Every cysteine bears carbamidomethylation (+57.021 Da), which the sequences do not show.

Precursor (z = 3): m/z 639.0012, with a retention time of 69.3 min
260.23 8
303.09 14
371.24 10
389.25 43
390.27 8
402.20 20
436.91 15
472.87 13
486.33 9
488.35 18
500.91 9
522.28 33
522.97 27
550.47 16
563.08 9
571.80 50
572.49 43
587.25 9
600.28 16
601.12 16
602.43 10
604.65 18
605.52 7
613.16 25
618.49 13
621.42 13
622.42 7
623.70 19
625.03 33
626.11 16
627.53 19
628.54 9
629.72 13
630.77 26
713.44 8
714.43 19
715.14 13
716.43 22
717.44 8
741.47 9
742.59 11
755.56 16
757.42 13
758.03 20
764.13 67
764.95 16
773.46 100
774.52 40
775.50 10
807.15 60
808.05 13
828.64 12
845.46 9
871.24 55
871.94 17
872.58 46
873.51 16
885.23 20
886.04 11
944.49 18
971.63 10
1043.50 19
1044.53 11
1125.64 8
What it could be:
1. [+43.0058]-MQVNAEEVVVGDLVEIK	more likely than not
Ions assigned: 260.23 y2, 389.25 y3, 488.35 y4, 716.43 y6, 773.46 y7, 872.58 y8, 436.91 y8(2+), 971.63 y9, 486.33 y9(2+), 757.42 y14(2+), 807.15 y15(2+), 871.24 y16(2+), 303.09 b2, 402.20 b3, 587.25 b5, 845.46 b7, 944.49 b8, 472.87 b8(2+), 1043.50 b9, 522.28 b9(2+), 571.80 b10(2+), 714.43 b13(2+), 764.13 b14(2+), 828.64 b15(2+), 885.23 b16(2+), 371.24 y3-H2O, 1125.64 b10-NH3, 600.28 b11(2+) or y11(2+), 390.27 y3 M+1, 717.44 y6 M+1, 774.52 y7 M+1, 873.51 y8 M+1, 1044.53 b9 M+1

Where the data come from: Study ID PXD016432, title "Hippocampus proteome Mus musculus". This one is from Mus musculus. The digest was prepared with trypsin. Fragmentation: CID; instrument: Orbitrap Fusion ETD. Expect fragment mass errors of up to 0.5 m/z.